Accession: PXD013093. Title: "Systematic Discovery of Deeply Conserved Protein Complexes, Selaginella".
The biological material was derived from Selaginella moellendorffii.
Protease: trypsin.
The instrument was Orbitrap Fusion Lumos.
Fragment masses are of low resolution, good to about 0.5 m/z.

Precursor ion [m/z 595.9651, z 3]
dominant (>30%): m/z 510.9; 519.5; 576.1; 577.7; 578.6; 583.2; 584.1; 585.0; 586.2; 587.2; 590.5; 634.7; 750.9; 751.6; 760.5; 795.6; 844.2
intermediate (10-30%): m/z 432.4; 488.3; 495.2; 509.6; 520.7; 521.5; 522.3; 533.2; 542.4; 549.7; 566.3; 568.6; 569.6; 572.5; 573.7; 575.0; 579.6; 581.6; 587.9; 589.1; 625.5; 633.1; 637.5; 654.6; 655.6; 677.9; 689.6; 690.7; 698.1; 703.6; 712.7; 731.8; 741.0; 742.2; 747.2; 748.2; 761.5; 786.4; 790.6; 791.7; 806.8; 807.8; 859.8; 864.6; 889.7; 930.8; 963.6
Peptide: VGEPM[Oxidation]SHLESIASSAVR
Confidence: firm
Molecular formula: C74H124N22O27S; Calculated mass: 1784.8727 Da; Backbone bonds with an ion: 7 of 16; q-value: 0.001; Measured neutral mass: 1784.873 Da; Order not shown by the fragments: G2-E3, P4-E9, S14-R17
Explained peaks: y4 at 432.4; y5 at 519.5; y6 at 590.5; y7 at 703.6; y8 at 790.6; y14^2 at 750.9; y16^2 at 844.2; b10^2 at 542.4; b12^2 at 634.7; b13^2 at 677.9; b16^2 or y15-H2O^2 at 806.8; y5 13C at 520.7